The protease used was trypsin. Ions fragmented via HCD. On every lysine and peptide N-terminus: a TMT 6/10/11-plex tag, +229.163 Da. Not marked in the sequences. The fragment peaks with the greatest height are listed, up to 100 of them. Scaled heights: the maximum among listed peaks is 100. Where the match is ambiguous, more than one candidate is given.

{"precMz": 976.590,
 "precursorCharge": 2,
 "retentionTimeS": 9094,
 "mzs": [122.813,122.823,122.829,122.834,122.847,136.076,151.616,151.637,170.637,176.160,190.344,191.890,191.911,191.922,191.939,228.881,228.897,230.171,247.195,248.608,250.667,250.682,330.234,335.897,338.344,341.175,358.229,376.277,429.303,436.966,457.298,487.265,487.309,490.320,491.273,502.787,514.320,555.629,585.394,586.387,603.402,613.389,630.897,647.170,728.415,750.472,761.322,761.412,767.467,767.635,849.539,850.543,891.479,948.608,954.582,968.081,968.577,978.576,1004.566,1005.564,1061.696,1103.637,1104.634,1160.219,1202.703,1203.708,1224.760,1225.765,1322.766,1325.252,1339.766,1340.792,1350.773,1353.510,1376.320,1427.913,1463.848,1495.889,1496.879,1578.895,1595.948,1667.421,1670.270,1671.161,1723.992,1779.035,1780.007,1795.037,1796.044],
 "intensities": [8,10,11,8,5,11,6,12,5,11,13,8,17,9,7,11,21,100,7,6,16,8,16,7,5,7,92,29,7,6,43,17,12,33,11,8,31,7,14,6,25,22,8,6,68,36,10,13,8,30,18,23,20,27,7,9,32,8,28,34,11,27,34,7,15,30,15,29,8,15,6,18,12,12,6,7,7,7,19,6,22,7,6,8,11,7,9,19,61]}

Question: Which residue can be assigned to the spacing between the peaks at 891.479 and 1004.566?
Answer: The residue matching the gap of 113.087 is leucine or isoleucine (L/I), residue mass 113.084.

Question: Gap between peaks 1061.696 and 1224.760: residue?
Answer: They sit 163.064 apart, and that matches tyrosine (Y) (residue mass 163.063).

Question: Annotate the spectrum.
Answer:
y(1) +K 376.277
y(2) +N 490.320
y(3) +L 603.402
y(4) +F 750.472
y(5) +V 849.539
y(6) +V 948.608
y(7) +I 1061.696
y(8) +Y 1224.760
y(11) +GVD 1495.889
b(1) +Q 358.229
b(2) +V 457.298
b(3) +G 514.320
b(4) +V 613.389
b(5) +D 728.415
b(6) +Y 891.479
b(7) +I 1004.566
b(8) +V 1103.637
b(9) +V 1202.703
y(3)-H2O 585.394
y(9)-NH3 1322.766
a(1) 330.234
a(2) 429.303
precursor-NH3++ 968.081
immonium Y 136.076
intact tag 230.171
b(7) 13C 1005.564
b(8) 13C 1104.634

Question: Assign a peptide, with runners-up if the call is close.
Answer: QVGVDYIVVFLNK
How sure: 99%

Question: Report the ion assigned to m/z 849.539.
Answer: m/z 849.539 corresponds to y(5), i.e. the last 5 residues (VFLNK), charge 1+.

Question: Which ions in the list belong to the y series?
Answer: y1, y2, y3, y4, y5, y6, y7, y8 and y11.

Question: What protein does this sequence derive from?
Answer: Elongation factor Tu (tuf, A0A0D6UBJ9), residues 126 to 138.